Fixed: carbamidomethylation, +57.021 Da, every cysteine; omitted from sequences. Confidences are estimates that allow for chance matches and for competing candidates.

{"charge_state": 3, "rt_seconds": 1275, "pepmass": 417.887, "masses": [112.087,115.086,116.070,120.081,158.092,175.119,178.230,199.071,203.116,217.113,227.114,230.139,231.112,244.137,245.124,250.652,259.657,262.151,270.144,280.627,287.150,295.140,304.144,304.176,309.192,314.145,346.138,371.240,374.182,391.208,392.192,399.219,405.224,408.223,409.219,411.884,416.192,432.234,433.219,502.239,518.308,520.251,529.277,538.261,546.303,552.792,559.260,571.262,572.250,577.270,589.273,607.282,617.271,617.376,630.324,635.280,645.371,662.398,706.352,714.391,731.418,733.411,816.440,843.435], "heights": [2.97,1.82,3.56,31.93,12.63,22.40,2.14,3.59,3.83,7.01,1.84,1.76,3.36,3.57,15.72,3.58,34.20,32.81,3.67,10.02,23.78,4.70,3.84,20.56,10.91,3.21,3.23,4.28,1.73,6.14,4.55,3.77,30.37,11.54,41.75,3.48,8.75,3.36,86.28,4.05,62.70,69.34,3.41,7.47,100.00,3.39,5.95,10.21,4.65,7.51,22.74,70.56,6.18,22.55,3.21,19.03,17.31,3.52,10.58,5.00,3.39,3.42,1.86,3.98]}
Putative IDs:
* FRELVS(-18.01)EFSR, 50%
* FRELVSE(-18.01)FSR, 35%
Positional isomers that this scan does not fully resolve.
Source protein: Receptor tyrosine-protein kinase erbB-2 (ERBB2, P04626) | Location: 969-978 | Measured neutral mass: 1250.639 Da
Fragment ions (top candidate): 175.119 y1 | 262.151 y2 | 409.219 y3 | 538.261 y4 | 607.282 y5 | 304.144 y5++ | 706.352 y6 | 552.792 y9++ | 304.176 b2 | 433.219 b3 | 217.113 b3++ | 546.303 b4 | 645.371 b5 | 714.391 b6 | 843.435 b7 | 158.092 y1-NH3 | 244.137 y2-H2O | 245.124 y2-NH3 | 391.208 y3-H2O | 392.192 y3-NH3 | 520.251 y4-H2O | 589.273 y5-H2O | 295.140 y5-H2O++ | 287.150 b2-NH3 | 416.192 b3-NH3 | 529.277 b4-NH3 | 405.224 a3 | 518.308 a4 | 617.376 a5 | 411.884 p-H2O+++ | 199.071 internal-S(-18.01)E | 346.138 internal-S(-18.01)EF | 112.087 imm R-NH3 | 120.081 imm F

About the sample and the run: The sample derives from Homo sapiens. Sample conditions: material: ErbB2 immunoprecipitate, gel band. Proteins were cut into peptides with trypsin. MS instrument: Orbitrap Fusion | fragmentation: HCD.